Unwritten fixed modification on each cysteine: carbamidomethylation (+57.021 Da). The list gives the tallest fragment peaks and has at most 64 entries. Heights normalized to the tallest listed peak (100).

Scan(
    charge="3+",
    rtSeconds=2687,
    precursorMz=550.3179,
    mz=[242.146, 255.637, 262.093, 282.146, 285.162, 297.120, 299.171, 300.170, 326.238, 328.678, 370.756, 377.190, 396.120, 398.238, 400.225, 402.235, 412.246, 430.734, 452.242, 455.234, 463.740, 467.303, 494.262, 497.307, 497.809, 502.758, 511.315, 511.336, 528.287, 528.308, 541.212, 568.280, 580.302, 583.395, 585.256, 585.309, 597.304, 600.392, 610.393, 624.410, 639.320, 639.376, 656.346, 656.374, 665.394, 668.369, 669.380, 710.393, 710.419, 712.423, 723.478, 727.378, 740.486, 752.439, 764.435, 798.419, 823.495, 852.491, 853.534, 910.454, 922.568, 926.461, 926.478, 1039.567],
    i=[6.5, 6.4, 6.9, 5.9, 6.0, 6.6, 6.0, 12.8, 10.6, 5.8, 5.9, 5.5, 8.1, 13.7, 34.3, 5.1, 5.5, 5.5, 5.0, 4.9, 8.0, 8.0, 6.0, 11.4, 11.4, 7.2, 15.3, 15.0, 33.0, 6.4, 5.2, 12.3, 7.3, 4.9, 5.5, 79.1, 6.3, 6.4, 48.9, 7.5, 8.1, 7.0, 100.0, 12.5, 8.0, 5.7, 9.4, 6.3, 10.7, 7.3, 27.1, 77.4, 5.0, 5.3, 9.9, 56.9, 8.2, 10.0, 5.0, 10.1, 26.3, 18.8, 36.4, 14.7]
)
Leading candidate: VILGQVLQAAAGQGPAR 0.99
Modifications: none; Chemical formula: C72H125N23O21; Theoretical neutral mass: 1647.9420 Da; Intensity explained: 65%; Species: Caulobacter vibrioides; Termini: one end was not made by the enzyme; Residues the ladder does not order: V1-L3, G4-Q5, G14-R17
Annotated peaks: 299.171 int(LGQ); 326.238 b3; 328.678 y7^2+; 398.238 int(LGQV); 400.225 y4; 455.234 y10-NH3^2+; 463.740 y10^2+; 511.315 b5; 528.287 y5; 568.280 y6-NH3; 585.309 y6; 610.393 b6; 639.320 y7-NH3; 656.346 y7; 710.393 y15-NH3^2+; 723.478 b7; 727.378 y8; 798.419 y9; 922.568 b9; 926.478 y10; 1039.567 y11

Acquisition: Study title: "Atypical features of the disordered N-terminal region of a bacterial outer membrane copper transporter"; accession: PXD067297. Sample: Caulobacter vibrioides NA1000. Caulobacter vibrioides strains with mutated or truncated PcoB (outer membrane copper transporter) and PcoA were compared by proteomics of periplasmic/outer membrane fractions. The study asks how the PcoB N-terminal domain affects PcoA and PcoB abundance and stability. Sample conditions: strain: NA1000; medium: PYE. The digestion used trypsin. Instrument: timsTOF Pro.